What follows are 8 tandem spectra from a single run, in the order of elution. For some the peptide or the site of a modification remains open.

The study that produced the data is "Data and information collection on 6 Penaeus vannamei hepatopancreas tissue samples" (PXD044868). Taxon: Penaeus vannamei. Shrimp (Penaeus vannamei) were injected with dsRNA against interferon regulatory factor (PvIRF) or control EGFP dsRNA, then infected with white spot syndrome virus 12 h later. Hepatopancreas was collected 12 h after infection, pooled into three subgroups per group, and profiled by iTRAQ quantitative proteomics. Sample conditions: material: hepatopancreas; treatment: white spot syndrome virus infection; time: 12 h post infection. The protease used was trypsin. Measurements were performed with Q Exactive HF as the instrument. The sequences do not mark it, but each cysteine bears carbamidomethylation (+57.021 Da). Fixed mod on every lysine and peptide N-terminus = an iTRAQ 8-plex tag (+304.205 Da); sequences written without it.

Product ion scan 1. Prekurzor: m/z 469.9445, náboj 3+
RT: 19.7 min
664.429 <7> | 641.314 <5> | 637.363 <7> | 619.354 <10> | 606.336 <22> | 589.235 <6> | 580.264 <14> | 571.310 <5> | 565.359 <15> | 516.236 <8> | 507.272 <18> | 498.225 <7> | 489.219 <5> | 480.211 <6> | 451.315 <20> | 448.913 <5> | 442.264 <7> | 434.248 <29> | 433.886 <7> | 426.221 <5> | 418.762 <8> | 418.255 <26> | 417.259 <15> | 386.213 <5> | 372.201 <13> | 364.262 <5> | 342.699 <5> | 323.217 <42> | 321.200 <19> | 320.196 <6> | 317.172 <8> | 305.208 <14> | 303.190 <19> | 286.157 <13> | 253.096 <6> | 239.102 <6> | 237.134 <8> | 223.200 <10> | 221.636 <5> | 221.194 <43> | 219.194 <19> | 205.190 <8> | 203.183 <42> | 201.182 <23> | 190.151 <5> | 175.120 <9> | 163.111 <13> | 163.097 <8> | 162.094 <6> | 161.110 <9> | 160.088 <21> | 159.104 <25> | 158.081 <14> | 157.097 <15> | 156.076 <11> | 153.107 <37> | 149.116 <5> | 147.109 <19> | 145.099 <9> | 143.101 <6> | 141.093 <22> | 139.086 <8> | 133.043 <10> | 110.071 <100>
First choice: SDVHVGGK via the M+1 peak (0.60)
Fragment annotation: 110.071 -> H immonium; 372.201 -> b4++; 442.264 -> y6-NH3++; 451.315 -> y1; 507.272 -> b2; 565.359 -> y3; 606.336 -> b3; 664.429 -> y4

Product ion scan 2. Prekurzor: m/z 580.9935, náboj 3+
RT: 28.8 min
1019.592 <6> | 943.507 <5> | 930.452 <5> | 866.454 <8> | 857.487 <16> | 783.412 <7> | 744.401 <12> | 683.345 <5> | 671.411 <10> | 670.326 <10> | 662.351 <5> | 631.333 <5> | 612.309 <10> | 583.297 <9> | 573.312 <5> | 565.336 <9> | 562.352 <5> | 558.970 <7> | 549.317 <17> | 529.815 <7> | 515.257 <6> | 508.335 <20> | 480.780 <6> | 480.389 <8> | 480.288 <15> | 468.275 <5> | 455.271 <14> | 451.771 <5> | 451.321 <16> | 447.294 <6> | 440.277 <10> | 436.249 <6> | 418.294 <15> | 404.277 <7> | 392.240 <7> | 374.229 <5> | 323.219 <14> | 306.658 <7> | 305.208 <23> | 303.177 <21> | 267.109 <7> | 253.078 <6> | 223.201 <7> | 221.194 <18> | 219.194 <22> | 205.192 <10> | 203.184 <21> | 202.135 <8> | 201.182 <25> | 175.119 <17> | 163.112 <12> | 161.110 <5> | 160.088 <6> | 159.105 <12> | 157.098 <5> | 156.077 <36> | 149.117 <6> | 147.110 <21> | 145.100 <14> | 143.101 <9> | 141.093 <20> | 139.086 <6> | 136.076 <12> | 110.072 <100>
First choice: REALQGVAPPDGAR (0.90)
Chemical formula: C67[13C]7H125N24[15N]O23; Error: +0.1 ppm; Protein: Angiotensin-converting enzyme (C7M84_002895, A0A3R7PPB7); Stretches of unproven order: R1-Q5, G6-V7, P10-D11, G12-A13
Fragment annotation: 175.119 -> y1; 303.177 -> y3; 306.658 -> y6++; 451.771 -> b5++; 515.257 -> y5; 529.815 -> b7++; 565.336 -> b8++; 612.309 -> y6; 683.345 -> y7

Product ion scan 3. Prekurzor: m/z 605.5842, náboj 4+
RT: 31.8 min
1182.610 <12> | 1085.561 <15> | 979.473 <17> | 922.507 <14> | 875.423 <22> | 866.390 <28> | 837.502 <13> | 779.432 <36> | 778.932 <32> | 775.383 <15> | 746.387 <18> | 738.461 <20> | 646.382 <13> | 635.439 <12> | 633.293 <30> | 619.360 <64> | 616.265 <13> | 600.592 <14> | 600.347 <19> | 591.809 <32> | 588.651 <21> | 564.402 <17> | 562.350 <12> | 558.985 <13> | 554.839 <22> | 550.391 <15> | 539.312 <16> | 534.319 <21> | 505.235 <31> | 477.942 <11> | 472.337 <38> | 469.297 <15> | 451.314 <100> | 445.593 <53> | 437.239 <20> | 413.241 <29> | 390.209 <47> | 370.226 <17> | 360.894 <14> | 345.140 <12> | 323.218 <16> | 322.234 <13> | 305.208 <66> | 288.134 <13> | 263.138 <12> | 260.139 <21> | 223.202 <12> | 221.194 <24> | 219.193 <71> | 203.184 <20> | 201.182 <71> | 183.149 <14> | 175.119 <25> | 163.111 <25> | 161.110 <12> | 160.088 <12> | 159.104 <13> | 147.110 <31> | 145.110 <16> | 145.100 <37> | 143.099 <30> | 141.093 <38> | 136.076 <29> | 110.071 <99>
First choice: FSHKEPPLELQDSGAR (0.99)
Chemical formula: C93[13C]14H171N29[15N]2O32; Error: -1.6 ppm; Protein: Arp2/3 complex 34 kDa subunit (C7M84_015040, A0A423SRV7); Stretches of unproven order: F1-S2, H3-K4, E9-L10, S13-A15
Fragment annotation: 110.071 -> H immonium; 175.119 -> y1; 370.226 -> b4+++; 390.209 -> y4; 413.241 -> b5+++; 437.239 -> int(EPPL); 445.593 -> b6+++; 477.942 -> b7+++; 505.235 -> y5; 539.312 -> b2; 554.839 -> b4++; 591.809 -> y11++; 616.265 -> y6-NH3; 619.360 -> b5++; 633.293 -> y6; 875.423 -> y8; 1085.561 -> y10; 1182.610 -> y11

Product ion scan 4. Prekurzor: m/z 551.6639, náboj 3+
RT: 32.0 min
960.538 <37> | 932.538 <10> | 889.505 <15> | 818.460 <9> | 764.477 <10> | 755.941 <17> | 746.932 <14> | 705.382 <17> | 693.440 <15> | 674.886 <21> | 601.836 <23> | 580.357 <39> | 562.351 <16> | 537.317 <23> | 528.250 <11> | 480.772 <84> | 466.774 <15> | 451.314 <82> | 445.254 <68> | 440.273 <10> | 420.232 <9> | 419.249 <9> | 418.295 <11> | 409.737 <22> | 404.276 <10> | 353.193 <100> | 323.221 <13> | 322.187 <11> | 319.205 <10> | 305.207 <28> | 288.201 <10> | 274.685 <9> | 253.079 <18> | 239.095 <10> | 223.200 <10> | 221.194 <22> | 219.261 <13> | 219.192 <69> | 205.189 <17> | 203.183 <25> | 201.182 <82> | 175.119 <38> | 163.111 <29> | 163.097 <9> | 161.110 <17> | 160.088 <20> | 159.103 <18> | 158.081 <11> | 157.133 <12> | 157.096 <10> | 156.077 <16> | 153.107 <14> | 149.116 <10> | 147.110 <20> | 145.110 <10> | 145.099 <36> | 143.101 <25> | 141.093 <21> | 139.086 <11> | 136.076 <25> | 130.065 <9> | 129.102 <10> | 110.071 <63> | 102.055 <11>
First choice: REDLAALEK (0.99)
Chemical formula: C58[13C]14H125N19[15N]2O22; Error: -1.2 ppm; Stretches of unproven order: R1-D3
Fragment annotation: 102.055 -> E immonium; 353.193 -> b3++; 409.737 -> b4++; 445.254 -> b5++; 451.314 -> y1; 480.772 -> b6++; 537.317 -> b7++; 562.351 -> a2; 580.357 -> y2; 601.836 -> b8++; 693.440 -> y3; 705.382 -> b3; 764.477 -> y4; 818.460 -> b4; 889.505 -> b5; 932.538 -> a6; 960.538 -> b6

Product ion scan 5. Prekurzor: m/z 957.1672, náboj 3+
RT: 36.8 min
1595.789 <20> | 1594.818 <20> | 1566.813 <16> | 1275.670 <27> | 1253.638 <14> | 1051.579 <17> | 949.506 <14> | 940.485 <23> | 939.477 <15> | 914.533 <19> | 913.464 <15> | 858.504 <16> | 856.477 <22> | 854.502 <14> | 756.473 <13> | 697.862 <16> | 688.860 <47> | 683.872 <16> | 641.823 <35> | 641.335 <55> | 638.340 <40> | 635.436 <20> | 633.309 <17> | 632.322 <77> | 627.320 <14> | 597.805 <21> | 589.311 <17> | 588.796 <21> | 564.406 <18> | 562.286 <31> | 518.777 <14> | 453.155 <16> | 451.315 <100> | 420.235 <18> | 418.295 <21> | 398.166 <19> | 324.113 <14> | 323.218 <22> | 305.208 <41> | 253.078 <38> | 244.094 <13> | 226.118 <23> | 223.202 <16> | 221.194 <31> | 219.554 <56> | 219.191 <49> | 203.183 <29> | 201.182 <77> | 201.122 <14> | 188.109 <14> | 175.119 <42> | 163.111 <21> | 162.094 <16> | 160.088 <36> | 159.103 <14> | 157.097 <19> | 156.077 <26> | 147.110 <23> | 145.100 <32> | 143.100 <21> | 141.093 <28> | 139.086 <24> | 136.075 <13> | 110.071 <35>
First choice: RMDLESSASLAEPQGDQDALK (0.99)
Chemical formula: C106[13C]14H201N33[15N]2O43S; Error: +1.7 ppm; Protein: Beta-1,3-glucan-binding protein (C7M84_006714, A0A3R7PKG4); Stretches of unproven order: R1-E5, A11-E12, P13-D18
Fragment annotation: 398.166 -> int(PQGD); 451.315 -> y1; 518.777 -> b6++; 562.286 -> b7++; 564.406 -> y2; 588.796 -> b8-H2O++; 597.805 -> b8++; 632.322 -> b9-H2O++; 635.436 -> y3; 638.340 -> y9++; 641.335 -> b9++; 688.860 -> b10-H2O++; 697.862 -> b10++; 949.506 -> b5; 1275.670 -> y9; 1594.818 -> b12

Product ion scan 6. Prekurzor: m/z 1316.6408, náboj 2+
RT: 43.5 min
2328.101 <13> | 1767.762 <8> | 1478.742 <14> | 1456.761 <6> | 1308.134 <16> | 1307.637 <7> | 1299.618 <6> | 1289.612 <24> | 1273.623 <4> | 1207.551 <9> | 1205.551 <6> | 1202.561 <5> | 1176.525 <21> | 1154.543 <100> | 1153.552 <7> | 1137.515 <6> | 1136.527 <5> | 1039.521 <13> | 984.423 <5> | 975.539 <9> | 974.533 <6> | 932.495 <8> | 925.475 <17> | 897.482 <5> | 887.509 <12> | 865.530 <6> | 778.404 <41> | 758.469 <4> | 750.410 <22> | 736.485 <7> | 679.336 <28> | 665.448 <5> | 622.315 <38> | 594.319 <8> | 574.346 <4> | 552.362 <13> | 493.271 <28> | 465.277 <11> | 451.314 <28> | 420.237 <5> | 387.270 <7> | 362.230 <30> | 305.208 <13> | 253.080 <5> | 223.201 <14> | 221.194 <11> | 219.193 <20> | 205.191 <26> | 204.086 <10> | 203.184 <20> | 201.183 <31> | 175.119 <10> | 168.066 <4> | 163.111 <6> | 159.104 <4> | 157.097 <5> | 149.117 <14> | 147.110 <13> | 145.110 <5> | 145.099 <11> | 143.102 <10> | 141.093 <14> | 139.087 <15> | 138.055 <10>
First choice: GMEGVFNDYGQQDEALTK plus a sodium ion in place of a proton (+21.982 Da), site not determined (0.90)
Protein: Tetraspanin (C7M84_010171, A0A0P0C4Q7)
Fragment annotation: 157.097 -> int(GV); 362.230 -> b1; 451.314 -> y1; 465.277 -> a2; 493.271 -> b2; 552.362 -> y2; 594.319 -> a3; 622.315 -> b3; 665.448 -> y3; 679.336 -> b4; 736.485 -> y4; 750.410 -> a5; 778.404 -> b5; 887.509 -> y5; 897.482 -> a6; 925.475 -> b6; 1039.521 -> b7; 1136.527 -> b8-H2O; 1137.515 -> b8-NH3; 1154.543 -> b8; 1307.637 -> precursor-H2O++; 1308.134 -> precursor-NH3++; 1478.742 -> y10

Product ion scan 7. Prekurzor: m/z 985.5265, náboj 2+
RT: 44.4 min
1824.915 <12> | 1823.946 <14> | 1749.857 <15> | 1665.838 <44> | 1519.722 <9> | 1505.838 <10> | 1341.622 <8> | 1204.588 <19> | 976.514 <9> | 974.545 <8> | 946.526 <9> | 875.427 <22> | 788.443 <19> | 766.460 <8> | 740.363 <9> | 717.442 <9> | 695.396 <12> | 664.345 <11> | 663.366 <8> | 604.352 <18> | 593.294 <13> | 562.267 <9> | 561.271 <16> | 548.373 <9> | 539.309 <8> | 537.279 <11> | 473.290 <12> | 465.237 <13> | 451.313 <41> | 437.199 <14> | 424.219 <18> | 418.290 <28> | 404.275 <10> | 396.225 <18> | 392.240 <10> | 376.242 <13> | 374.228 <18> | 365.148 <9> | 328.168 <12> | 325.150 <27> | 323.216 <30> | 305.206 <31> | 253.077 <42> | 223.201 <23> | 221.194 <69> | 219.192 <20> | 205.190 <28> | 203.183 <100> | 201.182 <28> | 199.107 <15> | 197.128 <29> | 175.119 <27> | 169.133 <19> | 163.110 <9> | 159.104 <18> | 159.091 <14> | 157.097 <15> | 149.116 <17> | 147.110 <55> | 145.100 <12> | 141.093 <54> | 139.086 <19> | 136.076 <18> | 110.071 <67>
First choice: CGAFITLDSVEK + a sodium ion in place of a proton (+21.982 Da) (site open) (0.40)
Fragment annotation: 451.313 -> y1; 465.237 -> b1; 593.294 -> b3; 740.363 -> b4; 766.460 -> y4; 976.514 -> precursor-H2O++; 1204.588 -> b8; 1519.722 -> b11

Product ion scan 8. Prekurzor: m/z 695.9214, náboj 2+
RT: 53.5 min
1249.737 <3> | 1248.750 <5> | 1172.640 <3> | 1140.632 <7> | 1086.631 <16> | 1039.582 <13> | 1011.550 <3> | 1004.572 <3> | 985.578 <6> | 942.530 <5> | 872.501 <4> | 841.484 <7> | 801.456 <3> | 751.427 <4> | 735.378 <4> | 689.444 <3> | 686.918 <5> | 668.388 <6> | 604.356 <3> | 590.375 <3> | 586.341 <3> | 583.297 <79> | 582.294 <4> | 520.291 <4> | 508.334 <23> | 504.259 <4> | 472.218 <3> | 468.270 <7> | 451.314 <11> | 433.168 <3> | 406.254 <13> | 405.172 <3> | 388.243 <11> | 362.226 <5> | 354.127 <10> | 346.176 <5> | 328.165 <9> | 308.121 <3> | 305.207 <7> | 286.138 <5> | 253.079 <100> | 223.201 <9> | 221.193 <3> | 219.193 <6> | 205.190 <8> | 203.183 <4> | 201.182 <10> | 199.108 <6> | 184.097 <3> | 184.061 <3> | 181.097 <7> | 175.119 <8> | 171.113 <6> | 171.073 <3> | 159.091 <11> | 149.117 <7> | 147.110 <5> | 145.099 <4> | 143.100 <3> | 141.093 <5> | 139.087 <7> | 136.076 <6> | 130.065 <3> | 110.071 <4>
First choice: TLAVWEVIR (0.80)
Fragment annotation: 159.091 -> W immonium; 175.119 -> y1; 406.254 -> b1; 590.375 -> b3; 686.918 -> precursor-H2O++; 689.444 -> b4; 801.456 -> y6; 872.501 -> y7; 985.578 -> y8; 1004.572 -> b6